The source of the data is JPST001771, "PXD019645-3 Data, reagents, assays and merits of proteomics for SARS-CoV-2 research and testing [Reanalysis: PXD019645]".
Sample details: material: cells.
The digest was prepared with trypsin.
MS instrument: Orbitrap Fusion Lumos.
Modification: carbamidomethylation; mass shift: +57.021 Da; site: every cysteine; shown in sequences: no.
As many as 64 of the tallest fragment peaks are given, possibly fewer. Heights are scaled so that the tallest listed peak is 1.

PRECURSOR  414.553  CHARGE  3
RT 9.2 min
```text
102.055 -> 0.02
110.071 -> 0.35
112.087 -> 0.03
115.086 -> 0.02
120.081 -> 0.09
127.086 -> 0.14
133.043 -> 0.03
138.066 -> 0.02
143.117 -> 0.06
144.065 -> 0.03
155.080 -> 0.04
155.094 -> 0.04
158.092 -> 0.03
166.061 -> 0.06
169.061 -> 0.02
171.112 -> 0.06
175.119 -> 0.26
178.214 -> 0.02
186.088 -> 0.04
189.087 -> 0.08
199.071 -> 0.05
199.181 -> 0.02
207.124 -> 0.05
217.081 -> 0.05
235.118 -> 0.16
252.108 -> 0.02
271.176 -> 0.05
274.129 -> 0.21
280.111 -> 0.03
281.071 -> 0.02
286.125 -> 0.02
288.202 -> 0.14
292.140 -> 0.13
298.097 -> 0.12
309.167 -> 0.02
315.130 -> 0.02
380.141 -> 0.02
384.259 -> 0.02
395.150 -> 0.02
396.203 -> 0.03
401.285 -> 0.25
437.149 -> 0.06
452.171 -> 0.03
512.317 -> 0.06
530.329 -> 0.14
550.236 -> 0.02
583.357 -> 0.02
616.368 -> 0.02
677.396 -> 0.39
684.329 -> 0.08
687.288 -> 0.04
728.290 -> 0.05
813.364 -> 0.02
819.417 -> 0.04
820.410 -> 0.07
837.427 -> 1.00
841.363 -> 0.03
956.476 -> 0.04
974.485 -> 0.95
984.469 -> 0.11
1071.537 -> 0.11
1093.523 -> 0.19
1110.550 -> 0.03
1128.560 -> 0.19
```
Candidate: IGPHCFELLR (99%)
PTMs: only the fixed ones
Calculated mass: 1240.6387 Da
Explained intensity: 78%
Backbone bonds with an ion: 9 of 9
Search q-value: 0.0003
Order not shown by the fragments: none
Labelled peaks:
  837.427 y6
  974.485 y7
  677.396 y5
  110.071 immonium H
  175.119 y1
  401.285 y3
  1128.560 y9
  235.118 int(PH)
  288.202 y2
  530.329 y4
  127.086 int(GP-CO)
  292.140 int(GPH)
  298.097 int(HC)
  1071.537 y8
  120.081 immonium F
  437.149 int(CFE)
  143.117 a2
  512.317 y4-H2O
  171.112 b2
  271.176 y2-NH3
  207.124 int(PH-CO)
  155.080 int(GP)
  819.417 y6-H2O
  956.476 y7-H2O
  158.092 y1-NH3
  452.171 int(GPHC)
  133.043 immonium C(cam)
  841.363 b7
  1110.550 y9-H2O
  112.087 immonium R-NH3
  102.055 immonium E
  384.259 y3-NH3
  395.150 int(PHC)
  813.364 a7